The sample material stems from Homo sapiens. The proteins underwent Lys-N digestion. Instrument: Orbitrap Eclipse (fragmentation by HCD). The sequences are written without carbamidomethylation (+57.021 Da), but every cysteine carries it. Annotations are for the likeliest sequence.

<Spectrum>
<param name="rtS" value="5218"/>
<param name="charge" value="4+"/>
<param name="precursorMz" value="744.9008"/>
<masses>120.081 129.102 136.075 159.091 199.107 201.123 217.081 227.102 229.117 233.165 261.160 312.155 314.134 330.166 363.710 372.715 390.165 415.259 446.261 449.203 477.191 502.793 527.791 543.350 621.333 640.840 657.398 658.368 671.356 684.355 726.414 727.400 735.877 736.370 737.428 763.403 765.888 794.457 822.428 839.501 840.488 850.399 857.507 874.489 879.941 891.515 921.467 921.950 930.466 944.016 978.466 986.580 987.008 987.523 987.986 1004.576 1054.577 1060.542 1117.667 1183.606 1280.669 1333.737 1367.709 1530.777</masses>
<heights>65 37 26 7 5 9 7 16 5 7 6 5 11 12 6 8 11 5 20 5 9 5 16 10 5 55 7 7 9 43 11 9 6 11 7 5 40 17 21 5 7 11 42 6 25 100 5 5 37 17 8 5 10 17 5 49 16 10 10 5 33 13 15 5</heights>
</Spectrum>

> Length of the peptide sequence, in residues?
A total of 26 residues.

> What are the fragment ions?
120.081 (Imm-F), 129.102 (y1-18), 136.075 (Imm-Y), 199.107 (b2-17), 201.123 (internal SL), 217.081 (internal TD), 227.102 (internal PE), 229.117 (internal DL), 233.165 (internal LF-28), 261.160 (internal LF), 312.155 (internal LTD-18), 314.134 (internal SPE), 330.166 (internal LTD), 363.710 (b7-18^2), 372.715 (b7^2), 390.165 (internal PEY), 446.261 (y8^2), 502.793 (b9^2), 527.791 (y9^2), 543.350 (b5), 640.840 (y11^2), 657.398 (b6), 658.368 (b12-18^2), 684.355 (y12^2), 726.414 (b7-18), 727.400 (b7-17), 765.888 (y13^2), 794.457 (y7), 822.428 (y14^2), 839.501 (b8-18), 840.488 (b8-17), 857.507 (b8), 874.489 (y8-17), 879.941 (y15^2), 891.515 (y8), 921.467 (y16-18^2), 921.950 (y16-17^2), 930.466 (y16^2), 987.008 (y17^2), 1004.576 (b9), 1054.577 (y9), 1060.542 (y18^2), 1117.667 (b10), 1183.606 (y10), 1280.669 (y11), 1333.737 (b12), 1367.709 (y12), 1530.777 (y13)

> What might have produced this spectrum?
#1 KSTLINSLFLTDLYSPEYPGPSHRIK | very strong

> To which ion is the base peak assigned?
The signal at m/z 891.515 corresponds to y8, namely the last 8 residues (PGPSHRIK), charge 1+.

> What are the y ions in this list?
y7, y8, y9, y10, y11, y12, y13, y14, y15, y16, y17 and y18.

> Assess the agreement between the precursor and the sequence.
The calculated m/z equals 744.9012; accordingly, the error equals -0.5 ppm.